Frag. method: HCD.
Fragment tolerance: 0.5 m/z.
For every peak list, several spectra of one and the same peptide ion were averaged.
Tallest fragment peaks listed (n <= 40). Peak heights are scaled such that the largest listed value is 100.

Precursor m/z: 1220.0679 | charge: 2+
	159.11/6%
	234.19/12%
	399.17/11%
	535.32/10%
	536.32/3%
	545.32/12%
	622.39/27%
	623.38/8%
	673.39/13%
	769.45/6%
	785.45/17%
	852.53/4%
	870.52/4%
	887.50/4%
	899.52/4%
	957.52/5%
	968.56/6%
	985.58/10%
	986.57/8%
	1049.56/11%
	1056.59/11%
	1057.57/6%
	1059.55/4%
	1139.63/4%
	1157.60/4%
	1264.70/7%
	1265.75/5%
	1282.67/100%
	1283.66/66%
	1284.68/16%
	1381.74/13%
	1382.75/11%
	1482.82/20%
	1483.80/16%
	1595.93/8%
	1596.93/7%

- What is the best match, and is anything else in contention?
  1. GNPM[Oxidation]WNQLTVPEASLYSWDSK, fairly confident, 90%
2. GNPMW[Oxidation]NQLTVPEASLYSWDSK, doubtful, 10%
The fragments leave the site open.

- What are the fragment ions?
  1282.67 → y11
1283.66 → y11 13C
622.39 → y5
1482.82 → y13
785.45 → y6
1483.80 → y13 13C
1381.74 → y12
234.19 → y2
399.17 → b4-NH3
1056.59 → y9
1382.75 → y12 13C
985.58 → y8
535.32 → y4
1595.93 → y14
986.57 → y8 13C
623.38 → y5 13C
1596.93 → y14 13C
1264.70 → y11-H2O
159.11 → Imm-W
1057.57 → y9 13C
968.56 → y8-NH3
957.52 → b8
1139.63 → b10-H2O
1157.60 → b10
536.32 → y4 13C

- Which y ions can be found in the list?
  y2, y4, y5, y6, y8, y9, y11, y12, y13 and y14.

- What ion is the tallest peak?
  You are looking at y11 at m/z 1282.67, which corresponds to the last 11 residues (PEASLYSWDSK), charge 1+.

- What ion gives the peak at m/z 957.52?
  The ion b8 gives the peak at m/z 957.52; it corresponds to the first 8 residues (GNPMWNQL), charge 1+.

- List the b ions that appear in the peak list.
  b8 and b10.